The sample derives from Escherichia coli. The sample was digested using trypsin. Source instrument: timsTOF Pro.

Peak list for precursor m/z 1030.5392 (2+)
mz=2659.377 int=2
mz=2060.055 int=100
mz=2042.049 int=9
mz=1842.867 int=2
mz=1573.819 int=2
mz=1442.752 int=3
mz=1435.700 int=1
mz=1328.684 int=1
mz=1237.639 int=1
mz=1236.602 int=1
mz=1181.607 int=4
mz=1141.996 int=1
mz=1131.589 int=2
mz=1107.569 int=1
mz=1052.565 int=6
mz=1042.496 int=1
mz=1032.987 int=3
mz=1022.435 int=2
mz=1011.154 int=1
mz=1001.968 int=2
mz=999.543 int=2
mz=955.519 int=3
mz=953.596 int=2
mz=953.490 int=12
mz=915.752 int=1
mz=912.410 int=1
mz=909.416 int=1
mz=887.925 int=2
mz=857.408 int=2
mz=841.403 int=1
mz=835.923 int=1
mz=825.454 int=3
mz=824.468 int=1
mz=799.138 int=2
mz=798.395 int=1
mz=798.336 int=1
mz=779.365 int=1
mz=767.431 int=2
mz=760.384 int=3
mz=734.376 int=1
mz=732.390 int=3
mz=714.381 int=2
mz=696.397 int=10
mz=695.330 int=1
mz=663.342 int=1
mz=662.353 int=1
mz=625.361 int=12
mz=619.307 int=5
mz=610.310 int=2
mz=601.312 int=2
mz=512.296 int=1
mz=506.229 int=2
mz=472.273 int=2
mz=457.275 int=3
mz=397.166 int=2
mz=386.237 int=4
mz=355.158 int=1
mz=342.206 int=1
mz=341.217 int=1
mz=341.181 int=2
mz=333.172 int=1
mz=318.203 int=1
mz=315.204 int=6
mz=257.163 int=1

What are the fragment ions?
315.204 y3, 386.237 y4, 457.275 y5, 625.361 y7, 696.397 y8, 767.431 y9, 953.490 y11, 1052.565 y12, 1181.607 y13, 1328.684 y14, 472.273 b5, 619.307 b6, 732.390 b7, 1107.569 b10, 1236.602 b11, 1435.700 b14, 341.181 b4-H2O, 714.381 b7-H2O, 2060.055 precursor

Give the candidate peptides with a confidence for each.
TGSLIM[Oxidation]IFEVEGAAPAAAPAK
Posterior probability: 99%

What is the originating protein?
Dihydrolipoyllysine-residue acetyltransferase component of pyruvate dehydrogenase complex (aceF, P06959), residues 271 to 291.

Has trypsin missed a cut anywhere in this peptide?
No missed cleavages.

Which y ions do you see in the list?
y3, y4, y5, y7, y8, y9, y11, y12, y13 and y14.